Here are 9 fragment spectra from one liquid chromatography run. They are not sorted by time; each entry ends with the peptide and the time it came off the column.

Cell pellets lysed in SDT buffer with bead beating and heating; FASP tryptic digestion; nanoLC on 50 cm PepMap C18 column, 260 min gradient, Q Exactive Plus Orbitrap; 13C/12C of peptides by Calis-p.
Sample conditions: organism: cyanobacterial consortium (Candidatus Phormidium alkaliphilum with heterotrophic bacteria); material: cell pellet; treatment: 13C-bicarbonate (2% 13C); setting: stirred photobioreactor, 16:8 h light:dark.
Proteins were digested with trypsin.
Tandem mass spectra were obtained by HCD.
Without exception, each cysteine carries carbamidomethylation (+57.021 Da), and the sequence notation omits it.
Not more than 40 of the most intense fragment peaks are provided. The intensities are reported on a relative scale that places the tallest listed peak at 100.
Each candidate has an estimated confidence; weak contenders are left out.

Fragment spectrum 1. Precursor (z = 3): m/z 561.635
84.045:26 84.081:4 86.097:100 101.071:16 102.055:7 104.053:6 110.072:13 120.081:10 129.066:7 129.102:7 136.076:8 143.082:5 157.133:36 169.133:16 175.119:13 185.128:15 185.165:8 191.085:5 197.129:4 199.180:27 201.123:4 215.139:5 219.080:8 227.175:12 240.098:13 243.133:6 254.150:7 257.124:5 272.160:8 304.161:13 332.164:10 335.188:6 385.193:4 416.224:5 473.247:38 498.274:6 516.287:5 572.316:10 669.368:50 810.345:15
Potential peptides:
#1 ALSMLLEQQPVGGPSR	99%
Fragment matches:
m/z 84.045: E-18 immonium
m/z 86.097: L/I immonium
m/z 101.071: Q immonium
m/z 102.055: E immonium
m/z 104.053: M immonium
m/z 157.133: a2
m/z 169.133: internal PV-28
m/z 175.119: y1
m/z 185.128: b2
m/z 191.085: internal SM-28
m/z 197.129: internal PV
m/z 199.180: internal LL-28
m/z 201.123: internal LS
m/z 215.139: internal LE-28
m/z 219.080: internal SM
m/z 227.175: internal LL
m/z 243.133: internal LE
m/z 254.150: b3-18
m/z 257.124: internal QQ
m/z 272.160: b3
m/z 332.164: internal LSM
m/z 335.188: y7^2
m/z 385.193: b4-18
m/z 416.224: y4
m/z 473.247: y5
m/z 498.274: b5-18
m/z 516.287: b5
m/z 572.316: y6
m/z 669.368: y7
Eluted at 138.9 min

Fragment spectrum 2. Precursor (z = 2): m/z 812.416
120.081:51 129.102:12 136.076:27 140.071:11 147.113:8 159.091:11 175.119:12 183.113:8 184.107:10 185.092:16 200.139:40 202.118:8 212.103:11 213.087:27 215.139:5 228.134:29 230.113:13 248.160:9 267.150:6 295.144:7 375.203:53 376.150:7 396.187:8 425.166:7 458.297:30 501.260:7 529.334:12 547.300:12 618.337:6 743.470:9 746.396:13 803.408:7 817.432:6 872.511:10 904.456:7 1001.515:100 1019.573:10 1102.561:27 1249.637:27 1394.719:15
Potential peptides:
#1 NLFFTPSAGAAPAGFR	99%
Fragment matches:
m/z 120.081: F immonium
m/z 175.119: y1
m/z 185.092: internal PS
m/z 200.139: a2
m/z 228.134: b2
m/z 267.150: internal FF-28
m/z 295.144: internal FF
m/z 375.203: b3
m/z 501.260: y11^2
m/z 547.300: y5
m/z 618.337: y6
m/z 746.396: y8
m/z 803.408: parent-18^2
m/z 817.432: y9
m/z 904.456: y10
m/z 1001.515: y11
m/z 1102.561: y12
m/z 1249.637: y13
Eluted at 164.0 min

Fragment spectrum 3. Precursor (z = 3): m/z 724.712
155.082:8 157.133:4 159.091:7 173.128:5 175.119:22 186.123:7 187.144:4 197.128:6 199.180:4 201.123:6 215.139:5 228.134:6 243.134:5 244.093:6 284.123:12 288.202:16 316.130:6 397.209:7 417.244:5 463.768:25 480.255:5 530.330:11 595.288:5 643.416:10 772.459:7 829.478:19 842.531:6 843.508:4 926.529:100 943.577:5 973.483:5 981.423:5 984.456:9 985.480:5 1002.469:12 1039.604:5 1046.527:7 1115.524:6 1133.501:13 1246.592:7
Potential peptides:
#1 VKIDDGGDTTMLPGELIELR	99%
Fragment matches:
m/z 155.082: internal PG
m/z 175.119: y1
m/z 215.139: internal EL-28
m/z 243.134: internal EL
m/z 284.123: internal PGE
m/z 288.202: y2
m/z 397.209: internal LPGE
m/z 417.244: y3
m/z 463.768: y8^2
m/z 530.330: y4
m/z 643.416: y5
m/z 772.459: y6
m/z 829.478: y7
m/z 926.529: y8
m/z 984.456: b10-18
m/z 1002.469: b10
m/z 1039.604: y9
m/z 1133.501: b11
m/z 1246.592: b12
Eluted at 173.1 min

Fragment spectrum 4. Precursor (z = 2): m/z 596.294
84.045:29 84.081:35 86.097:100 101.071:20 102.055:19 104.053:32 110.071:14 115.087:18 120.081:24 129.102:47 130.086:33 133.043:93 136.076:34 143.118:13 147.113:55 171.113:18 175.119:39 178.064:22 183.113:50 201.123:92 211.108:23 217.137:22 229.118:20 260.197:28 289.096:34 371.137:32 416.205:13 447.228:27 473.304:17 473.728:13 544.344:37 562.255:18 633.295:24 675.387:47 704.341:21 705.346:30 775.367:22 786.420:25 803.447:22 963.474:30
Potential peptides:
#1 EVCQMANVIK	99%
Fragment matches:
m/z 84.045: E-18 immonium
m/z 84.081: K-17 immonium
m/z 86.097: L/I immonium
m/z 101.071: Q immonium
m/z 102.055: a1
m/z 104.053: M immonium
m/z 129.102: y1-18
m/z 130.086: y1-17
m/z 133.043: C(cam) immonium
m/z 147.113: y1
m/z 201.123: a2
m/z 211.108: b2-18
m/z 229.118: b2
m/z 260.197: y2
m/z 289.096: internal CQ
m/z 371.137: b3-18
m/z 473.304: y4
m/z 473.728: y8-17^2
m/z 544.344: y5
m/z 675.387: y6
m/z 786.420: y7-17
m/z 803.447: y7
m/z 963.474: y8
Eluted at 91.5 min

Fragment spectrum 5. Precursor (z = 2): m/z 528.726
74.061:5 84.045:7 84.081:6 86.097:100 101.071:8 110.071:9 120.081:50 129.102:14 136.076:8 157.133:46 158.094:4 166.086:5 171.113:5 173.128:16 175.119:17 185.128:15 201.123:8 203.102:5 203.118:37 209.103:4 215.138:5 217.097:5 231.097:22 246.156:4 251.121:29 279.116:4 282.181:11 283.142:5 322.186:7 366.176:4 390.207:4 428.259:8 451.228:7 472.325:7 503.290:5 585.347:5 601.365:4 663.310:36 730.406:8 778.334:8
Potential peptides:
#1 FMDPDEFR	99%
Fragment matches:
m/z 84.045: E-18 immonium
m/z 120.081: F immonium
m/z 158.094: y1-17
m/z 175.119: y1
m/z 251.121: a2
m/z 279.116: b2
m/z 322.186: y2
m/z 451.228: y3
m/z 663.310: y5
m/z 778.334: y6
Eluted at 113.0 min

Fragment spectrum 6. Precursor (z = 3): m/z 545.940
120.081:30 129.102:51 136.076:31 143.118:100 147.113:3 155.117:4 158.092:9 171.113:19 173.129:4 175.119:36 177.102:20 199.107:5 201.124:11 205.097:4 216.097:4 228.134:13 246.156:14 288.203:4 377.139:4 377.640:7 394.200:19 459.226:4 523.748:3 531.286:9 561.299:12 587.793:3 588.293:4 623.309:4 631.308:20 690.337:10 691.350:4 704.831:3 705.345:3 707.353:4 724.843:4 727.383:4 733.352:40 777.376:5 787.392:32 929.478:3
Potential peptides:
#1 GLGFSKEDRDENIR	99%
Fragment matches:
m/z 120.081: F immonium
m/z 143.118: a2
m/z 158.092: y1-17
m/z 171.113: b2
m/z 175.119: y1
m/z 177.102: internal GF-28
m/z 205.097: internal GF
m/z 228.134: b3
m/z 288.203: y2
m/z 459.226: y7^2
m/z 523.748: y8^2
m/z 531.286: y4
m/z 587.793: y9^2
m/z 588.293: y9^2+i
m/z 631.308: y10^2
m/z 724.843: y12-17^2
m/z 733.352: y12^2
Eluted at 59.6 min

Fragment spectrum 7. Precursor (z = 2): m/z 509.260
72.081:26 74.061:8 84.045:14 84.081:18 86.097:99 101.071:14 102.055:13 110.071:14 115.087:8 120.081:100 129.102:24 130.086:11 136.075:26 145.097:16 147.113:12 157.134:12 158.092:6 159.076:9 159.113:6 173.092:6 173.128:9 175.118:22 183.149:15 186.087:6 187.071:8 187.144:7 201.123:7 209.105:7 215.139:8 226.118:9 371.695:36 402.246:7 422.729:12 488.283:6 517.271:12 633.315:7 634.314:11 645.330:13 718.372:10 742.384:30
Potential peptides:
#1 GELTELEAR	90%
Fragment matches:
m/z 74.061: T immonium
m/z 84.045: E-18 immonium
m/z 86.097: L/I immonium
m/z 102.055: E immonium
m/z 158.092: y1-17
m/z 159.076: a2
m/z 175.118: y1
m/z 187.071: b2
m/z 488.283: y4
m/z 718.372: y6
Eluted at 78.3 min

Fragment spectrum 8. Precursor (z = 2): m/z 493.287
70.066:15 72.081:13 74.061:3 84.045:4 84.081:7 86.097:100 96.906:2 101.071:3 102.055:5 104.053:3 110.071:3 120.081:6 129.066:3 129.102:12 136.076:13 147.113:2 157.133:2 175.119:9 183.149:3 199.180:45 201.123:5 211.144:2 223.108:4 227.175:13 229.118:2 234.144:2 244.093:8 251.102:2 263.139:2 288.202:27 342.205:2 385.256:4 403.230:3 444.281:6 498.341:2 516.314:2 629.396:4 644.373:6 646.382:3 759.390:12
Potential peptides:
#1 LLDQLDIR	99%
Fragment matches:
m/z 84.045: Q-17 immonium
m/z 86.097: L/I immonium
m/z 101.071: Q immonium
m/z 175.119: y1
m/z 199.180: a2
m/z 201.123: internal LD-28
m/z 227.175: b2
m/z 229.118: internal LD
m/z 244.093: internal DQ
m/z 288.202: y2
m/z 342.205: b3
m/z 403.230: y3
m/z 516.314: y4
m/z 644.373: y5
Eluted at 126.4 min

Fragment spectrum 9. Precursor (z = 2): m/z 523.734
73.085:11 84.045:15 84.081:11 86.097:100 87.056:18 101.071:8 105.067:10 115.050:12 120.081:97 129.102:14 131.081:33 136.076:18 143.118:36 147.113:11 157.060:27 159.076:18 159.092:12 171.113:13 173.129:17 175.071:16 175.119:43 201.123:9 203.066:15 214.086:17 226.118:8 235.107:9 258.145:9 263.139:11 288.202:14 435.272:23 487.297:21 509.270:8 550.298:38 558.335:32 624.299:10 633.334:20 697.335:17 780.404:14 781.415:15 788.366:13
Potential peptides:
#1 SDFM(+15.99)DFLR	99%
Fragment matches:
m/z 86.097: L/I immonium
m/z 120.081: F immonium
m/z 175.071: a2
m/z 175.119: y1
m/z 203.066: b2
m/z 288.202: y2
m/z 435.272: y3
m/z 550.298: y4
m/z 633.334: y5-64
m/z 697.335: y5
m/z 780.404: y6-64
Eluted at 135.7 min